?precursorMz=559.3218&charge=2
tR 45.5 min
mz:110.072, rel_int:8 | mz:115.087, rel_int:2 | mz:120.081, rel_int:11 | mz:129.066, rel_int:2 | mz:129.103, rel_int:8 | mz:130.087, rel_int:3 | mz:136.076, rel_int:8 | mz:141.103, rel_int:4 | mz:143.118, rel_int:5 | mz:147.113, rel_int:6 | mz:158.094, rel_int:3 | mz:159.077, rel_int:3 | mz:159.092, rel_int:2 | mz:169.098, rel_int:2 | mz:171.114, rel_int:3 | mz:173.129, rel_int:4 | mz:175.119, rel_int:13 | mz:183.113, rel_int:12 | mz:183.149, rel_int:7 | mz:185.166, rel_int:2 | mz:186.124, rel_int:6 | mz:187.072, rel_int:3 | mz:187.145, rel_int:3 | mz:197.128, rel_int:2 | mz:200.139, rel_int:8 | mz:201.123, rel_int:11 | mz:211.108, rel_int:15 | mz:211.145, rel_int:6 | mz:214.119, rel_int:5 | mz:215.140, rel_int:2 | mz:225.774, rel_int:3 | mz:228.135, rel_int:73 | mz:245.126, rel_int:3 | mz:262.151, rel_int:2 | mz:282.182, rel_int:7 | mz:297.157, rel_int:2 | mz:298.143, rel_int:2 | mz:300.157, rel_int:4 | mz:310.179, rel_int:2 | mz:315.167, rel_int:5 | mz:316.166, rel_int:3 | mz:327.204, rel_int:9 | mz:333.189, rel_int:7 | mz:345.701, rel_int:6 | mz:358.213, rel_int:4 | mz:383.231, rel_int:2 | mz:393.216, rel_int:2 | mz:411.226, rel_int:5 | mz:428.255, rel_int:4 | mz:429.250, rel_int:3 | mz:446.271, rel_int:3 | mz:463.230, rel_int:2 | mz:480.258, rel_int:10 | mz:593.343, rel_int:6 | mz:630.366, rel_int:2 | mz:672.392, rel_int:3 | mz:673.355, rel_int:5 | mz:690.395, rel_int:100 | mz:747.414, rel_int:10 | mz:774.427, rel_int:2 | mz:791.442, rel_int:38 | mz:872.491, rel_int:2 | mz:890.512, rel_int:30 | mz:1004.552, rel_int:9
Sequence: LNVTPLFASR
Confidence: 99%
Calculated monoisotopic mass: 1116.6291 Da
Precursor neutral mass: 1116.629 Da
Order taken from the database: none
Peaks accounted for: immonium F at 120.081 | y(1)-NH3 at 158.094 | int. AS at 159.077 | int. VT-CO at 173.129 | y(1) at 175.119 | int. VT-H2O at 183.113 | int. PL-CO at 183.149 | int. NV-CO at 186.124 | a(2) at 200.139 | int. VT at 201.123 | b(2)-NH3 at 211.108 | int. PL at 211.145 | int. NV at 214.119 | b(2) at 228.135 | y(2)-NH3 at 245.126 | y(2) at 262.151 | int. NVT-H2O at 297.157 | b(3)-NH3 at 310.179 | int. NVT at 315.167 | b(3) at 327.204 | y(3) at 333.189 | y(6)²⁺ at 345.701 | int. PLF at 358.213 | b(4)-NH3 at 411.226 | b(4) at 428.255 | int. PLFA at 429.250 | y(4)-NH3 at 463.230 | y(4) at 480.258 | y(5) at 593.343 | y(6) at 690.395 | y(7) at 791.442 | y(8) at 890.512 | y(9) at 1004.552

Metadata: The protease used was trypsin. Frag. method: HCD.